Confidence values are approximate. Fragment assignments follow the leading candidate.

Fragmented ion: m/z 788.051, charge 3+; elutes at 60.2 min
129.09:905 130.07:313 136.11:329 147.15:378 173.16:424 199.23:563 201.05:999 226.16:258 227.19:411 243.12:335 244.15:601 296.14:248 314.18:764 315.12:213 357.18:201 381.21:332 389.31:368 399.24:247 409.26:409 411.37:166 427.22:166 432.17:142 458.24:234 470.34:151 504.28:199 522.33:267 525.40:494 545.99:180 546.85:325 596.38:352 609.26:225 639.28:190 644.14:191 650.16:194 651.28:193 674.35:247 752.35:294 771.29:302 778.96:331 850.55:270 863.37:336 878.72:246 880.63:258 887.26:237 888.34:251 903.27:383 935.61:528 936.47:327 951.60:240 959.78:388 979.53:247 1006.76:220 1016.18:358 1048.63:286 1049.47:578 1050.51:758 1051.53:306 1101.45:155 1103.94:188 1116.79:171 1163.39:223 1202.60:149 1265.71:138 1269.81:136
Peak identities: 147.15 y1 +K | 389.31 y3 +NK | 863.37 y7 | 432.17 y7^2 | 1049.47 y9 +SV | 525.40 y9^2 | 201.05 b2 +EA | 314.18 b3 +L | 427.22 b4 +I | 129.09 y1-H2O | 296.14 b3-H2O | 409.26 b4-H2O | 522.33 b5-H2O | 609.26 b6-H2O | 173.16 a2 | 399.24 a4
Sequence: EALILSLAHETC[Dioxidation]SVNQECNKK
Match confidence: speculative, 35%
Measured neutral mass: 2361.131 Da

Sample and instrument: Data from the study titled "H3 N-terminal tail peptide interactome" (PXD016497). Organism of origin: Xenopus laevis. Conditions of this sample: material: egg extract; extract: biotinylated H3.3 N-terminal tail peptide pull-down, streptavidin beads. The peptides come from proteins digested with trypsin. Setup: Orbitrap Fusion, HCD. Fragment masses are of low resolution, good to about 0.5 m/z.